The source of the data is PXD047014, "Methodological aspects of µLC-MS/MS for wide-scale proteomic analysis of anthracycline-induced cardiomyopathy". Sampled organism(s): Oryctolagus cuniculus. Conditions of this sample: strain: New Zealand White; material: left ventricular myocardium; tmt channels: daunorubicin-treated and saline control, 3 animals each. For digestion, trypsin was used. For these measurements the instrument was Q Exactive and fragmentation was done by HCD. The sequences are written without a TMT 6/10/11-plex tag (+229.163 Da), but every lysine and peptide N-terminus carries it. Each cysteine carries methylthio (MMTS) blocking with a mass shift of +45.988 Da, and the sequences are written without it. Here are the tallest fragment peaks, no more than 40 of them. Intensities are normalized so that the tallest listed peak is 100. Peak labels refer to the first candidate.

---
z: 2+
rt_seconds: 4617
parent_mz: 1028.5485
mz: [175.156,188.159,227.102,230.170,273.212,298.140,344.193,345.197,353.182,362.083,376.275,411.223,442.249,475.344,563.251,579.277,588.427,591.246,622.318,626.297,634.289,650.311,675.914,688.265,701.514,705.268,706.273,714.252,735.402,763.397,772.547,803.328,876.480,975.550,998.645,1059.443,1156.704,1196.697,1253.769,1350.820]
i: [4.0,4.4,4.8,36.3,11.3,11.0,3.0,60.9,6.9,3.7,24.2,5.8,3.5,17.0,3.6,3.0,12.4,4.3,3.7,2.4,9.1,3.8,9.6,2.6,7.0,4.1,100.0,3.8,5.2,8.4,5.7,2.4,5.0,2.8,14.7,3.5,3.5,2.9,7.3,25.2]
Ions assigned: 227.10 [PE internal], 230.17 [cleaved tag], 298.14 [PEA internal], 345.20 [b1], 353.18 [PPGT internal], 362.08 [PCD internal], 376.28 [y1], 411.22 [PEAI internal], 442.25 [b2], 475.34 [y2], 563.25 [a3], 579.28 [PPGTPE internal], 588.43 [y3], 591.25 [b3], 675.91 [y11^2], 688.27 [b4-H2O], 701.51 [y4], 706.27 [b4], 772.55 [y5], 803.33 [b5], 998.65 [y7], 1156.70 [y9], 1253.77 [y10], 1350.82 [y11]
Peptide candidates:
1. DPCDPPGTPEAIIVK 0.99
Modifications: only the fixed ones
Monoisotopic mass: 2055.0786 Da
Intensity explained: 83%
Bonds covered: 12 of 14
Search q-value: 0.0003
Order not shown by the fragments: G7-T8, P9-E10